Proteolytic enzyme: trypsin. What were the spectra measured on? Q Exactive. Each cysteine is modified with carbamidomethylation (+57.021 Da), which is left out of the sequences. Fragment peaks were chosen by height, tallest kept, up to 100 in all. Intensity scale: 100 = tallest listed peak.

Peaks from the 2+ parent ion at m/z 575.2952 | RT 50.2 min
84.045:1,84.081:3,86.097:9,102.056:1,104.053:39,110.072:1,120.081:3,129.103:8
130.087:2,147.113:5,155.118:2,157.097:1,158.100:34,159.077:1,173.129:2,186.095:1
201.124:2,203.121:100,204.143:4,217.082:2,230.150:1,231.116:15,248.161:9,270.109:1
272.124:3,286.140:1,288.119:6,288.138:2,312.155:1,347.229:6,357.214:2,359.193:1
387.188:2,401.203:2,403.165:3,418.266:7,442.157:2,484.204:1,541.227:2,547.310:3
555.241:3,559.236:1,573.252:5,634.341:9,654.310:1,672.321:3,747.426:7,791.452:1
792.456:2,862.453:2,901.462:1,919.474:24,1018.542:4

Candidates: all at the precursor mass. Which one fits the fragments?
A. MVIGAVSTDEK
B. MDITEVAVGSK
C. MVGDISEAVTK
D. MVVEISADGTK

Choose C, MVGDISEAVTK. Ion types: b and y; matched: 4 for A, 2 for B, 13 for C and 5 for D.

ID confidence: very strong, 99%
Peak labels: Imm-E-H2O (84.045) | Imm-K-NH3 (84.081) | Imm-L/I (86.097) | Imm-E (102.056) | Imm-M (104.053) | y1-H2O (129.103) | y1-NH3 (130.087) | y1 (147.113) | int. VG (157.097) | int. IS-CO (173.129) | int. IS (201.124) | a2 (203.121) | int. SE (217.082) | y2-H2O (230.150) | b2 (231.116) | y2 (248.161) | int. SEA-H2O (270.109) | int. VGD (272.124) | int. GDI (286.140) | int. SEA (288.119) | b3 (288.138) | y3 (347.229) | int. SEAV (387.188) | int. ISEA (401.203) | b4 (403.165) | y4 (418.266) | y5 (547.310) | y6 (634.341) | y7 (747.426) | y8 (862.453) | y9-H2O (901.462) | y9 (919.474) | y10 (1018.542)